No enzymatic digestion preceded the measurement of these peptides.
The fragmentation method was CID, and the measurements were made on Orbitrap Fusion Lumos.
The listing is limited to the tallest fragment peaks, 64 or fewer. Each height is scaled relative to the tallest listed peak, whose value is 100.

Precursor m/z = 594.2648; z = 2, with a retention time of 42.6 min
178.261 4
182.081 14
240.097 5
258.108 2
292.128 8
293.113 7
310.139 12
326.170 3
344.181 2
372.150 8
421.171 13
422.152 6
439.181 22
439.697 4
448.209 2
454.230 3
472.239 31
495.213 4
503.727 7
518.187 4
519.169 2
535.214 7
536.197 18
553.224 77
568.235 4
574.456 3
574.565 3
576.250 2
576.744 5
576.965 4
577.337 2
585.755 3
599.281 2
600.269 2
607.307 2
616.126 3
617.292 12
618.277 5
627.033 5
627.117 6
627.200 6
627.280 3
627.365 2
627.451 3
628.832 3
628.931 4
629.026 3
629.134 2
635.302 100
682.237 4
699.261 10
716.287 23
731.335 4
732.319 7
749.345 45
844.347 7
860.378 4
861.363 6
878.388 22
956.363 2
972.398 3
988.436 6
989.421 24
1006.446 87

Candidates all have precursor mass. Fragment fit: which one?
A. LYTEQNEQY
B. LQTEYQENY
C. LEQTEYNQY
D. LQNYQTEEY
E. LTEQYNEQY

E; LTEQYNEQY. Ion matches (b and y): 8 for A, 6 for B, 6 for C, 2 for D and 12 for E.

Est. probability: 99%
Peak annotations: 182.081 is y1; 240.097 is internal EQ-H2O; 258.108 is internal EQ; 292.128 is y2-H2O; 293.113 is y2-NH3; 310.139 is y2; 326.170 is b3-H2O; 344.181 is b3; 372.150 is internal NEQ; 421.171 is y3-H2O; 422.152 is y3-NH3; 439.181 is y3; 454.230 is b4-H2O; 472.239 is b4; 535.214 is y4-H2O; 536.197 is y4-NH3; 553.224 is y4; 585.755 is precursor-NH3 2+; 607.307 is a5; 617.292 is b5-H2O; 618.277 is b5-NH3; 635.302 is b5; 699.261 is y5-NH3; 716.287 is y5; 731.335 is b6-H2O; 732.319 is b6-NH3; 749.345 is b6; 844.347 is y6; 860.378 is b7-H2O; 861.363 is b7-NH3; 878.388 is b7; 956.363 is y7-NH3; 988.436 is b8-H2O; 989.421 is b8-NH3; 1006.446 is b8